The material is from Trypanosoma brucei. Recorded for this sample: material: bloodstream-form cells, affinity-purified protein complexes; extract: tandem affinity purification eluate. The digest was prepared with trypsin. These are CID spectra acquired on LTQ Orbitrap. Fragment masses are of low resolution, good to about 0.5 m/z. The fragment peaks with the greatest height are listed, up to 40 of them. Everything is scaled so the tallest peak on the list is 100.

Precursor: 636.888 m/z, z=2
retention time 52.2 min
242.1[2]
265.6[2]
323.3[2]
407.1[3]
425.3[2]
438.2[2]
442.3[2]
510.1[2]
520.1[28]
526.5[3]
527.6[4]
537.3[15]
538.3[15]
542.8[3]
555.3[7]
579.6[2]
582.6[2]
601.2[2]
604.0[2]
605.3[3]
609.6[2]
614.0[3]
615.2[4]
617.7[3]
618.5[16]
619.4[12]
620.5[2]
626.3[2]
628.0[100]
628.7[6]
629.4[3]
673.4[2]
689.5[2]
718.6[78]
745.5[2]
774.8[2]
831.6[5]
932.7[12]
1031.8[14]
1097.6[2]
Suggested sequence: QIVTIPSFIVR
P(correct): 0.90
Other contenders: n/a
Molecular formula: C60H101N15O15
Calculated monoisotopic mass: 1271.7602 Da
Intensity explained: 62%
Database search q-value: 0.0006
Taxon: Trypanosoma brucei
Order not fixed by the main ion series: Q1-I2, P6-R11
Ions assigned: 718.6: y6, 831.6: y7, 932.7: y8, 1031.8: y9, 442.3: b4, 323.3: b3-H2O, 425.3: b4-NH3, 538.3: b5-NH3, 628.0: precursor-H2O++